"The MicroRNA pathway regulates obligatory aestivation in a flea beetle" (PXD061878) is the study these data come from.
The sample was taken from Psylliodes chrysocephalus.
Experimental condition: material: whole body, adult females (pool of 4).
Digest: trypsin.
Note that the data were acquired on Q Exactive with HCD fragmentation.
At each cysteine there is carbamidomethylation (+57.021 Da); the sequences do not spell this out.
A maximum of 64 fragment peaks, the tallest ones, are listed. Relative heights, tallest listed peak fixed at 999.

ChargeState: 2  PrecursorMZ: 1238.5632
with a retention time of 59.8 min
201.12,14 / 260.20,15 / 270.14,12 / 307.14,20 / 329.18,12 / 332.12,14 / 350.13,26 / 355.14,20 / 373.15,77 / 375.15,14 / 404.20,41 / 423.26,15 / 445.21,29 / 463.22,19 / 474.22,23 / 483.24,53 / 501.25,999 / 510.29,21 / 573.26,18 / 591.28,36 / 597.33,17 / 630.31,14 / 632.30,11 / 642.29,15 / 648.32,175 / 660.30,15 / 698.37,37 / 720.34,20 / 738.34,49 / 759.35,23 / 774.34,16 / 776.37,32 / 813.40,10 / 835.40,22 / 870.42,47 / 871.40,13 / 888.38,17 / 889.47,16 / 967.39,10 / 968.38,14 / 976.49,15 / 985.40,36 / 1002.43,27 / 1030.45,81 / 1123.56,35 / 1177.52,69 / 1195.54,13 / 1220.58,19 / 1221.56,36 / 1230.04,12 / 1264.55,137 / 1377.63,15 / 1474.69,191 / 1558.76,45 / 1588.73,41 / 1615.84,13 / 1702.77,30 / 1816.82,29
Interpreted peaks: 1474.69 y(13), 1264.55 y(11), 1030.45 y(9), 373.15 internal ADW, 1177.52 y(10), 870.42 y(8), 1588.73 y(14), 698.37 y(6), 985.40 b(9)-NH3, 1702.77 y(15), 1816.82 y(16), 1002.43 b(9), 474.22 b(5), 510.29 y(4), 597.33 y(5), 888.38 b(8), 774.34 b(7), 660.30 b(6), 260.20 y(2), 1377.63 y(12), 642.29 b(6)-H2O, 423.26 y(3), 375.15 internal TSAD, 201.12 b(2), 1195.54 b(11)-NH3, 1230.04 precursor-NH3 2+, 270.14 b(3)-H2O, 632.30 a(6), 813.40 y(7)
Sequences that fit:
* VTSADWNNNPISFCGDTSSYIK (99%)
Theoretical neutral mass: 2475.1013 Da; Precursor error: +4.3 ppm; Bonds covered: 17 of 21; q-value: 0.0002; Organism: Psylliodes chrysocephalus; Neutral mass: 2475.112 Da